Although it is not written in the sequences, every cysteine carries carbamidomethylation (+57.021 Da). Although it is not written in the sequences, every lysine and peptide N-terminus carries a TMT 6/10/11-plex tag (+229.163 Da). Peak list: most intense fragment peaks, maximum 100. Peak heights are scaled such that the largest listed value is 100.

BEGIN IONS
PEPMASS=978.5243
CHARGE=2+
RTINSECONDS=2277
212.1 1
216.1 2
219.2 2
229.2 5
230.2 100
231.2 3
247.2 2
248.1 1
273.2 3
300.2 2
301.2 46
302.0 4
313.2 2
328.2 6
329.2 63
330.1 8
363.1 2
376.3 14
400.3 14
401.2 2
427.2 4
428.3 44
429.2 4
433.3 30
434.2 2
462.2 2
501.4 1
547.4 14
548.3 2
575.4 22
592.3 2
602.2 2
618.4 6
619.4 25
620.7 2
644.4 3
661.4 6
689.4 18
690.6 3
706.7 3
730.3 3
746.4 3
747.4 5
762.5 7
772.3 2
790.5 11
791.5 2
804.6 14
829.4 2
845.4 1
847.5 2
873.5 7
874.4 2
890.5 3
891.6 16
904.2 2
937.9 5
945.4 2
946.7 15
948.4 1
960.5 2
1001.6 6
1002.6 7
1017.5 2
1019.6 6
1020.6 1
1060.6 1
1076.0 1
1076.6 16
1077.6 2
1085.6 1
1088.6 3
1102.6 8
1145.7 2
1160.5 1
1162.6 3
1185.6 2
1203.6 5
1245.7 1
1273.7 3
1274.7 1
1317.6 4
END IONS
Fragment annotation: 376.3 = y1 +K, 433.3 = y2 +G, 619.4 = y3 +W, 747.4 = y4 +Q, 804.6 = y5 +G, 891.6 = y6 +S, 1019.6 = y7 +Q, 329.2 = b1 +V, 428.3 = b2 +V, 575.4 = b3 +F, 689.4 = b4 +N, 790.5 = b5 +T, 873.5 = y6-18, 1001.6 = y7-18, 301.2 = a1, 400.3 = a2, 547.4 = a3, 661.4 = a4, 762.5 = a5, 429.2 = b2 iso1, 434.2 = y2 iso1, 690.6 = b4 iso1, 791.5 = b5 iso1, 1020.6 = y7 iso1
Interpretation: VVFNTM[Oxidation]QSGQWGK
Conf.: 99%
Not ruled out: none in contention
Molecular formula: C82[13C]8H140N20[15N]2O24S
Calculated mass: 1955.0341 Da
Precursor error: -0.0 ppm
Intensity explained: 58%
Source protein: Galectin-4 (Lgals4, Q8K419)
Species: Mus musculus
Measured neutral mass: 1955.034 Da
Residues whose order the peaks leave open: none

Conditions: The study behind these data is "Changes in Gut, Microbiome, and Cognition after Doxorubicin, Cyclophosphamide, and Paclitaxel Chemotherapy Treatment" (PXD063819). The sample derives from Mus musculus. Protein digestion was performed with trypsin. The peptides were measured on Orbitrap Eclipse. Fragment m/z values are accurate only to about 0.5.